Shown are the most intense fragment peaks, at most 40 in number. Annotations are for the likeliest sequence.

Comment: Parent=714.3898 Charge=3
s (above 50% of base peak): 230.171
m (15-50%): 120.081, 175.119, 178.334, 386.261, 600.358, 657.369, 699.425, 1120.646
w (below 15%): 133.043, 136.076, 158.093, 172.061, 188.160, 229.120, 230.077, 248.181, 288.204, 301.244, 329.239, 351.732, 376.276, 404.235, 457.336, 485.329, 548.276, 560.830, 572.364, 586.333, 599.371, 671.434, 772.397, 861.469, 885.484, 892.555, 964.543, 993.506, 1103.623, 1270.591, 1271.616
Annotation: 230.171 [cleaved tag], 175.119 [y1], 120.081 [immonium F], 1120.646 [y8], 386.261 [b2], 133.043 [immonium C(cam)], 485.329 [b3], 301.244 [a1], 329.239 [b1], 599.371 [b4], 861.469 [b6], 457.336 [a3], 560.830 [y8^2+], 892.555 [y6], 1103.623 [y8-17], 158.093 [y1-17]
Peptide matches:
#1 [+229.1629]-VGVNDFC[+57.0215]PMGFGVK[+229.1629]R, probability 0.99
Modifications: a TMT 6/10/11-plex tag on the N-terminus, carbamidomethylation on C7 and a TMT 6/10/11-plex tag on K14; Error: +6.9 ppm; Share of listed intensity explained: 53%; Protein match: Biglycan (BGN, P21810); Protein positions: 315-329; Protein's organism: Homo sapiens; Measured neutral mass: 2140.148 Da; Order taken from the database: D5-F6, P8-M9, G10-K14

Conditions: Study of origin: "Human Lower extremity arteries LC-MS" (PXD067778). The specimen is from Homo sapiens. Experimental condition: material: lower extremity artery. enzyme=trypsin. Spectra were acquired by HCD fragmentation; the instrument was TripleTOF 5600.